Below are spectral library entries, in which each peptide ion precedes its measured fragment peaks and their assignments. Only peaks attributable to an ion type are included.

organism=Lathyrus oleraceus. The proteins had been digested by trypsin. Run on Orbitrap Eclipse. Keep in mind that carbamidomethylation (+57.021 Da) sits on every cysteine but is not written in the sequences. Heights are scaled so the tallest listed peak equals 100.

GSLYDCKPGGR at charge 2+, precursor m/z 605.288
86.096 18 L/I immonium
117.066 2 a2
133.043 3 C(cam) immonium
136.075 22 Y immonium
145.061 2 b2
173.128 5 internal SL-CO
175.119 6 y1
201.123 2 internal SL
240.134 41 b3-H2O
249.160 8 internal LY-CO
258.145 5 b3
276.065 6 internal DC
277.155 2 internal LY
279.098 4 internal YD
289.133 11 internal CK
289.163 5 y3
337.674 15 y6++
369.189 8 y4-NH3
386.215 100 y4
392.183 6 internal LYD
393.214 5 a4
395.188 14 y7++
404.161 3 internal DCK
421.209 3 b4
439.129 6 internal YDC
467.714 2 y8-H2O++
476.720 45 y8++
514.311 23 y5
518.227 3 b10++
533.263 27 y9++
536.239 4 b5
567.225 2 internal YDCK
576.778 11 y10++
596.285 12 precursor-H2O++
657.315 5 y6-NH3
674.341 66 y6
771.358 4 y7-H2O
772.341 5 y7-NH3
789.368 91 y7
934.423 3 y8-H2O
935.405 3 y8-NH3
952.430 71 y8
1065.515 6 y9
Probability: 99%